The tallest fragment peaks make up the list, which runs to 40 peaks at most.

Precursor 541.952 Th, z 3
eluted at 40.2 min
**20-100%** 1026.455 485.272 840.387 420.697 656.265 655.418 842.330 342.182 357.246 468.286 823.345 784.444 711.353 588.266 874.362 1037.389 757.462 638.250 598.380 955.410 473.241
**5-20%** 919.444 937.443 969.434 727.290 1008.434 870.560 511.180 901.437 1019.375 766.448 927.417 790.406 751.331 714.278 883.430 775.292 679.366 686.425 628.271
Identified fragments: 357.246 [y3 +LPK]; 655.418 [y6 +GIQ]; 784.444 [y7 +E]; 937.443 [y8 +E[Cation:Al]]; 840.387 [b7]; 969.434 [b8 +E]; 1026.455 [b9 +G]; 468.286 [y4-NH3]; 766.448 [y7-H2O]; 919.444 [y8-H2O]; 711.353 [y12-H2O++]; 823.345 [b7-NH3]; 1008.434 [b9-H2O]
Suggested sequence: AIQNLFEEGIQLPK, carrying an aluminium ion in place of three protons (+23.958 Da) at an undetermined site (weak)
Measured neutral mass: 1622.834 Da

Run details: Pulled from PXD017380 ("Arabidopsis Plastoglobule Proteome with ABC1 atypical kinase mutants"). Material from Arabidopsis thaliana was analysed. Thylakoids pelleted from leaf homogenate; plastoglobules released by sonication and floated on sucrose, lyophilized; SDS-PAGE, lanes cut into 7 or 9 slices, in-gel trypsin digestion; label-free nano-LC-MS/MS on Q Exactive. Proteins were digested with trypsin. Note that the instrument was Q Exactive.